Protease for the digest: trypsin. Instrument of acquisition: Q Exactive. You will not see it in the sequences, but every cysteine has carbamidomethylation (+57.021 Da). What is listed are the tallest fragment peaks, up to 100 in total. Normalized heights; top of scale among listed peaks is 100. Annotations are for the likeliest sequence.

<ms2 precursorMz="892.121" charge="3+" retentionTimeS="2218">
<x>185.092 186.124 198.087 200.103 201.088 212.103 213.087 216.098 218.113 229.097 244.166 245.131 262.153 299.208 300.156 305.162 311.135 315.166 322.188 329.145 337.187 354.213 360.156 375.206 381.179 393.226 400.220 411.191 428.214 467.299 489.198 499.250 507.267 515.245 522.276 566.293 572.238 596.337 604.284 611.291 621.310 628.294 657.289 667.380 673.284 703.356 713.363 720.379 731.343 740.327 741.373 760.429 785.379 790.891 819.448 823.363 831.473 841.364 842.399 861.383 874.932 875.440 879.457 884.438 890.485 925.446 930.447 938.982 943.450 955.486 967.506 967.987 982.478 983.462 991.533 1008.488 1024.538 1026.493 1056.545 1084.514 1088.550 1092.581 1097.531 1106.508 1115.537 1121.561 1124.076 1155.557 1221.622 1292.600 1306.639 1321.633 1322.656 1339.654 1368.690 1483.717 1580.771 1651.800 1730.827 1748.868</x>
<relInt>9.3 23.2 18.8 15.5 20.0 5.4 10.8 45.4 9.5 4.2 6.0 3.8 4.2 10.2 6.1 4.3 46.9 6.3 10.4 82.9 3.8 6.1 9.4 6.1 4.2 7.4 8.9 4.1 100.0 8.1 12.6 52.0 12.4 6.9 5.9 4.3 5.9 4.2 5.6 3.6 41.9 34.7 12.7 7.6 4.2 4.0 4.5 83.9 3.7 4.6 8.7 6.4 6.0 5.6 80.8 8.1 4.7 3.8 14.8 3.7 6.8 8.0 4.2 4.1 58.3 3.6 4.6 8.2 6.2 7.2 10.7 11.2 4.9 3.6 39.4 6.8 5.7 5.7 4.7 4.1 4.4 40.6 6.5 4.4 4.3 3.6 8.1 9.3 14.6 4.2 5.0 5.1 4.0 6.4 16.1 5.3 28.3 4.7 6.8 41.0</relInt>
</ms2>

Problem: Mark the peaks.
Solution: PD-CO internal at 185.092 | GK internal at 186.124 | SQ-H2O internal at 198.087 | b2 at 201.088 | PD internal at 213.087 | SQ internal at 216.098 | IGK internal at 299.208 | VAE internal at 300.156 | y2-NH3 at 305.162 | b3-H2O at 311.135 | SQV internal at 315.166 | y2 at 322.188 | b3 at 329.145 | GKPA internal at 354.213 | PDF internal at 360.156 | PAPD internal at 381.179 | y3 at 393.226 | a4 at 400.220 | b4-NH3 at 411.191 | b4 at 428.214 | PDFE internal at 489.198 | b5 at 499.250 | y4 at 507.267 | y5-NH3 at 604.284 | y5 at 621.310 | b6 at 628.294 | PAPDFE internal at 657.289 | y6-NH3 at 703.356 | y6 at 720.379 | b7 at 741.373 | y14 2+ at 790.891 | y7 at 819.448 | y16 2+ at 874.932 | y16 2+ 13C at 875.440 | y8 at 890.485 | y17 2+ at 938.982 | y9 at 991.533 | y20 2+ at 1088.550 | y10 at 1092.581 | y21 2+ at 1124.076 | y11 at 1221.622 | y12 at 1368.690 | y13 at 1483.717 | y14 at 1580.771 | y15 at 1651.800 | y16 at 1748.868

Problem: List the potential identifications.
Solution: (+42.01)-ASQVAEIGKPAPDFETTAVVNNAFR (99%)